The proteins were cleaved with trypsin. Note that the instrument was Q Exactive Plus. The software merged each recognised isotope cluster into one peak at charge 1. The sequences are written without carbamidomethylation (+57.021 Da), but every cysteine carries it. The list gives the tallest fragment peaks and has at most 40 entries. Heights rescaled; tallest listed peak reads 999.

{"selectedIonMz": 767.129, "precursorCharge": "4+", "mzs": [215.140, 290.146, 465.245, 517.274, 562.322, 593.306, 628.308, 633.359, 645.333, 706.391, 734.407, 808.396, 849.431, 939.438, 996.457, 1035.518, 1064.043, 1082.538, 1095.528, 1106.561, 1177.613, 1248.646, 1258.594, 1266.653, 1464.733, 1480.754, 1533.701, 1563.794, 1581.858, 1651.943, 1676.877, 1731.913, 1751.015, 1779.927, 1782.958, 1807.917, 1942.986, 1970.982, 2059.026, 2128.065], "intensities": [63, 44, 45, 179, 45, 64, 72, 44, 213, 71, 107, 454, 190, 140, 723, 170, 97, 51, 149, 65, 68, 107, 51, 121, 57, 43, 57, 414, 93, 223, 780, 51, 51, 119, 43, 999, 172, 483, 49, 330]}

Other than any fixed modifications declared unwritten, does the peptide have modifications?
No, none to report.

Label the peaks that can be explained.
290.146  y2+
517.274  y4+
645.333  y5+
808.396  y6+
939.438  y7+
996.457  y8+
1095.528  y9+
1258.594  y10+
465.245  b4+
593.306  b6+
706.391  b7+
1563.794  b14+
1676.877  b15+
1807.917  b16+
1970.982  b17+
1064.043  b19++
628.308  y5-NH3+
1779.927  a16+
1942.986  a17+
215.140  internal-IT

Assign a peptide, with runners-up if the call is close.
  VLDHGAITLADRWDLMYVGMYQNIDR, probability 99%